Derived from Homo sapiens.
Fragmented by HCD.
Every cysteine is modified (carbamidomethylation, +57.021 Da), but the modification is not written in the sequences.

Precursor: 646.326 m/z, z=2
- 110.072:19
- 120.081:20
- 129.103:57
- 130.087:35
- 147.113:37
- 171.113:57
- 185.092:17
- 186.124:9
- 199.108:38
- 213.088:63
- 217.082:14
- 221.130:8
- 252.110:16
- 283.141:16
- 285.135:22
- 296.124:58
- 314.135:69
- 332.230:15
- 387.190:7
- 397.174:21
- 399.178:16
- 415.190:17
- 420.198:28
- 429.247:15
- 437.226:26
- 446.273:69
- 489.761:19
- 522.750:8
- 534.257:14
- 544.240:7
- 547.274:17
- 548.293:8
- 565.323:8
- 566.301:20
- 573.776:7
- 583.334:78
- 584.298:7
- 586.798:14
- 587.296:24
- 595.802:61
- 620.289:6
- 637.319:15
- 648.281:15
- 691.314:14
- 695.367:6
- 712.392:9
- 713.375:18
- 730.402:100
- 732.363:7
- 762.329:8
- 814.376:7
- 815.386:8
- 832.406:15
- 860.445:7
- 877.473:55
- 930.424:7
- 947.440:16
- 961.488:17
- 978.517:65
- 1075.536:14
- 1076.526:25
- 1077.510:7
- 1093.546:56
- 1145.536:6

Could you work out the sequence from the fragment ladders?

The precursor appears at m/z 646.326 with charge 2+; its neutral mass is 1290.637 Da.

From the C-terminus, the y series, with water plus one proton (19.018) as its origin:
y1 147.113: +128.095 = K
y3 332.230: +185.117 = a gap (could be G + K, in either order)
y4 446.273: +114.043 = N
y5 583.334: +137.061 = H
y6 730.402: +147.068 = F
y7 877.473: +147.071 = F
y8 978.517: +101.044 = T
y9 1093.546: +115.029 = D
Remainder from the last y ion to MH+: 198.10 = a gap (could be P + T, in either order)

b-ion ladder, read starting at the N-terminus, from a single proton (1.007):
b2 199.108: +198.101 = a gap (could be P + T, in either order)
b3 314.135: +115.027 = D
b? 1145.536: +831.401 = an unassigned stretch
From: last b ion; to: whole peptide (MH+ - H2O); difference: 128.10 = K

Partial sequence: {198.101}DTFFHN{185.117}K.

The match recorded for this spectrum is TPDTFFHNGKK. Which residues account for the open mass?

198.101: TP, 198.100 by calculation
185.117: GK, 185.116 by calculation
Total: 1290.636 Da calculated, 1290.637 Da from the precursor.

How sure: confident, 99%
What each peak is: y1 147.113; y3 332.230; y4 446.273; y5 583.334; y6 730.402; y7 877.473; y8 978.517; y8^2+ 489.761; y9 1093.546; y9^2+ 547.274; y10^2+ 595.802; b2 199.108; b3 314.135; b10 1145.536; y1-H2O 129.103; y1-NH3 130.087; y4-NH3 429.247; y5-NH3 566.301; y6-NH3 713.375; y7-NH3 860.445; y8-NH3 961.488; y9-H2O 1075.536; y9-NH3 1076.526; y10-H2O^2+ 586.798; y10-NH3^2+ 587.296; b3-H2O 296.124; b4-H2O 397.174; b5-H2O 544.240; b6-H2O 691.314; a2 171.113; precursor-H2O^2+ 637.319; int(PD-CO) 185.092; int(GK) 186.124; int(PD) 213.088; int(DT) 217.082; int(HN) 252.110; int(FH) 285.135; int(FHN) 399.178; int(HNGK) 437.226; imm(H) 110.072; imm(F) 120.081